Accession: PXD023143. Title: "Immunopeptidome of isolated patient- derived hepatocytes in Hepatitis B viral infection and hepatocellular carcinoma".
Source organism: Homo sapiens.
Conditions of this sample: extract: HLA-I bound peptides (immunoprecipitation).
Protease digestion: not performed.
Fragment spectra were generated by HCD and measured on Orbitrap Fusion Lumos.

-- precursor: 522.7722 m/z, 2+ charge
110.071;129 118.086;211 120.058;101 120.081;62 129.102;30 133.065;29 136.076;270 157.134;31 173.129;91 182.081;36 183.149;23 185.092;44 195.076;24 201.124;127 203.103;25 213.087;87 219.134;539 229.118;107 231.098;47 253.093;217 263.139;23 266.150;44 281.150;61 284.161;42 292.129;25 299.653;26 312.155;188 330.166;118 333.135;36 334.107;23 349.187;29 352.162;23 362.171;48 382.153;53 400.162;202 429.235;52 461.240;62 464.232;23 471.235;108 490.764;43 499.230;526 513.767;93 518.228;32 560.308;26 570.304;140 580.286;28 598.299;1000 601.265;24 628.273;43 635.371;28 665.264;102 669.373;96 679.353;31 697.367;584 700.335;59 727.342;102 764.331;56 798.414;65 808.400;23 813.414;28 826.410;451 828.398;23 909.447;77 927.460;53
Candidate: HDFVVVETV
Est. probability: 99%
Modified residues: none; Bonds covered: 7 of 8; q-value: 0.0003; Organism: Homo sapiens
Marked peaks:
110.071;129 [imm H] 118.086;211 [y1] 120.058;101 [?] 120.081;62 [imm F] 129.102;30 [?] 133.065;29 [?] 136.076;270 [?] 157.134;31 [?] 173.129;91 [?] 182.081;36 [?] 183.149;23 [?] 185.092;44 [?] 195.076;24 [?] 201.124;127 [y2-H2O] 203.103;25 [ET-CO internal] 213.087;87 [ET-H2O internal] 219.134;539 [y2] 229.118;107 [VE internal] 231.098;47 [ET internal] 253.093;217 [b2] 263.139;23 [?] 266.150;44 [?] 281.150;61 [?] 284.161;42 [?] 292.129;25 [?] 299.653;26 [b5^2] 312.155;188 [?] 330.166;118 [y3-H2O] 333.135;36 [?] 334.107;23 [?] 349.187;29 [b6^2] 352.162;23 [?] 362.171;48 [DFV internal] 382.153;53 [b3-H2O] 400.162;202 [b3] 429.235;52 [y4-H2O] 461.240;62 [DFVV internal] 464.232;23 [b8^2] 471.235;108 [a4] 490.764;43 [?] 499.230;526 [b4] 513.767;93 [prec-H2O^2] 518.228;32 [?] 560.308;26 [?] 570.304;140 [a5] 580.286;28 [b5-H2O] 598.299;1000 [b5] 601.265;24 [?] 628.273;43 [?] 635.371;28 [?] 665.264;102 [?] 669.373;96 [a6] 679.353;31 [b6-H2O] 697.367;584 [b6] 700.335;59 [?] 727.342;102 [?] 764.331;56 [?] 798.414;65 [a7] 808.400;23 [b7-H2O] 813.414;28 [?] 826.410;451 [b7] 828.398;23 [?] 909.447;77 [b8-H2O] 927.460;53 [b8]